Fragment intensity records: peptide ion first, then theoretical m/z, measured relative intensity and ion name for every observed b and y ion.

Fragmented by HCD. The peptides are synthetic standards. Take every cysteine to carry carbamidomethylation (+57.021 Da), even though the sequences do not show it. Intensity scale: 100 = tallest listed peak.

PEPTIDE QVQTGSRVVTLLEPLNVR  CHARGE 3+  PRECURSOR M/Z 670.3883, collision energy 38
* peak 598.3671 100 y5
* peak 891.5153 48 y16++
* peak 727.4097 29 y6
* peak 827.4860 26 y15++
* peak 840.4938 26 y7
* peak 175.1190 24 y1
* peak 228.1343 15 b2
* peak 1054.6255 14 y9
* peak 776.9621 13 y14++
* peak 299.6872 11 y5++
* peak 501.3144 9 y4
* peak 1153.6940 8 y10
* peak 388.2303 8 y3
* peak 953.5778 7 y8
* peak 941.0494 6 y17++
* peak 274.1874 6 y2
* peak 1252.7623 4 y11
* peak 356.1928 3 b3
* peak 748.4514 2 y13++
* peak 1411.7904 1 b13
* peak 1169.6637 1 b11

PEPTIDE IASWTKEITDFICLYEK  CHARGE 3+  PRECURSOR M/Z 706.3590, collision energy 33
* peak 712.3334 100 y5
* peak 185.1284 75 b2
* peak 439.2187 47 y3
* peak 825.4175 41 y6
* peak 1188.5605 37 y9
* peak 972.4859 36 y7
* peak 552.3028 30 y4
* peak 147.1128 28 y1
* peak 1087.5128 27 y8
* peak 816.4250 24 b7
* peak 1301.6447 24 y10
* peak 1430.6873 23 y11
* peak 276.1554 20 y2
* peak 779.8947 17 y12++
* peak 272.1605 15 b3
* peak 1145.5837 15 b10
* peak 966.9742 12 y15++
* peak 1002.4928 11 y16++
* peak 830.4186 10 y13++
* peak 929.5091 8 b8
* peak 413.2124 6 y6++
* peak 651.3259 5 y10++
* peak 1292.6521 5 b11
* peak 1558.7821 4 y12
* peak 559.2875 4 b5

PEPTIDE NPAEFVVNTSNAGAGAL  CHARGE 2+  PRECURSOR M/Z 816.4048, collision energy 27
* peak 658.3195 100 b6
* peak 757.3879 60 b7
* peak 412.1827 51 b4
* peak 559.2511 50 b5
* peak 132.1019 37 y1
* peak 212.1030 31 b2
* peak 260.1605 30 y3
* peak 203.1390 27 y2
* peak 972.4785 23 b9
* peak 283.1401 20 b3
* peak 871.4308 18 b8
* peak 388.2191 18 y5
* peak 459.2562 17 y6
* peak 1244.5906 14 b12